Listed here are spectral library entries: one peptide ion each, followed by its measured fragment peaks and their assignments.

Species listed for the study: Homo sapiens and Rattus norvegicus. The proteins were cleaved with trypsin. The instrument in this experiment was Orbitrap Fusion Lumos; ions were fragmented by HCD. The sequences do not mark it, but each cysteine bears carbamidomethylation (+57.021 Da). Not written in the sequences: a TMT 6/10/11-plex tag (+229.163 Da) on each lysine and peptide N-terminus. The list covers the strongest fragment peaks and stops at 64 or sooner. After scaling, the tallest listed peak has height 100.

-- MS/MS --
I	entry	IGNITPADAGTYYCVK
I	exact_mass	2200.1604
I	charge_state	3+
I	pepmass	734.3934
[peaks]
110.072/7 120.082/54 133.044/5(imm C(cam)) 136.077/62(imm Y) 141.103/6(int(PA-CO))
169.098/8(int(PA)) 173.130/6 175.120/9 178.335/7 178.342/7
181.098/6 187.073/7(int(AD)) 201.088/6 212.104/5 229.120/5
230.172/80(cleaved tag) 232.113/6 237.125/5 248.182/22 258.110/9(int(ADA))
276.136/6 284.126/47(int(PAD)) 297.151/7 299.141/8 307.163/8
315.261/7(a1) 343.256/16(b1) 352.668/16 355.163/9(int(PADA)) 364.732/6
376.278/71(y1) 388.186/18 400.279/10(b2) 416.237/7 452.710/5
475.347/41(y2) 486.328/7(a3) 495.223/8 514.322/50(b3) 576.269/11
599.412/25(a4) 627.407/50(b4) 635.379/51(y3) 676.332/6 684.429/13
700.460/10(a5) 704.328/32 706.505/6 710.445/16(b5-H2O) 728.455/83(b5)
747.370/5 775.365/25 798.443/37(y4) 896.544/6(b7) 904.409/25
961.432/100 961.507/10(y5) 1011.573/23(b8) 1032.504/19 1060.500/37
1082.614/6(b9) 1139.630/7(b10) 1173.584/9(y8-NH3) 1222.672/11(b11-H2O)
How sure: 0.99